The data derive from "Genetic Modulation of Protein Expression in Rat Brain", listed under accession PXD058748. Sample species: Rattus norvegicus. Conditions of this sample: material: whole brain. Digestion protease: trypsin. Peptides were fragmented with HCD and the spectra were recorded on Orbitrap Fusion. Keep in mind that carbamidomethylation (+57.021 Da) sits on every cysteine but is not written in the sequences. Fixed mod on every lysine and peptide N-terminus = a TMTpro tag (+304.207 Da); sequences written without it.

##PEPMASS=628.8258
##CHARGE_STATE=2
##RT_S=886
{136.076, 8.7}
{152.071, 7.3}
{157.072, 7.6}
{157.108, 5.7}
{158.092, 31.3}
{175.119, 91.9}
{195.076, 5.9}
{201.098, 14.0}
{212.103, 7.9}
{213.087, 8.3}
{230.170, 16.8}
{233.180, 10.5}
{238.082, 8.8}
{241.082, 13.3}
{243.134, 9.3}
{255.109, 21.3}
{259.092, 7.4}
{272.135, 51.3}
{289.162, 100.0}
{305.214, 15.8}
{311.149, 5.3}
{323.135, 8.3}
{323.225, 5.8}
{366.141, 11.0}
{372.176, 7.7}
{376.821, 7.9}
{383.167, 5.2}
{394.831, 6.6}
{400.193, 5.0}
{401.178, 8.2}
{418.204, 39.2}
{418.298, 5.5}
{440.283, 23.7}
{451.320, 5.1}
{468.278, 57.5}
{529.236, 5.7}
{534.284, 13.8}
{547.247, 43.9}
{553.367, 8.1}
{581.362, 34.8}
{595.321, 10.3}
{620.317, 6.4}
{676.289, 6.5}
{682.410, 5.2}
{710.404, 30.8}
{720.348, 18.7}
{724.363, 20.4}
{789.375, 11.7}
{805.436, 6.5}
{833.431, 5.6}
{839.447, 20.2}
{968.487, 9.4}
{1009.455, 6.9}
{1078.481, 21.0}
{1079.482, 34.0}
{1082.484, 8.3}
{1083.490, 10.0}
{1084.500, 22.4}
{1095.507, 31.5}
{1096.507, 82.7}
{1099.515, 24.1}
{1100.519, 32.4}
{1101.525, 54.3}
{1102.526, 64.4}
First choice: YIEEENR
P(correct): 99%
Elemental formula: C48[13C]7H86N12[15N]2O19; Bond coverage: 6 of 6; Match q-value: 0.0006; Taxon: Rattus norvegicus; Precursor neutral mass: 1255.637 Da; Order not fixed by the main ion series: none
Peak annotations: y2 289.162; y1 175.119; b1 468.278; y2-17 272.135; y4 547.247; y3 418.204; b2 581.362; y1-17 158.092; b3 710.404; a1 440.283; b4 839.447; intact tag 305.214; int(EE-18) 241.082; y6 789.375; b5 968.487; int(IE) 243.134; Y immonium 136.076; y3-17 401.178; a2 553.367; int(IEE) 372.176; int(EE) 259.092; y5 676.289; p-17^2 620.317; y1-18 157.108; y4-18 529.236; a3 682.410; y3-18 400.193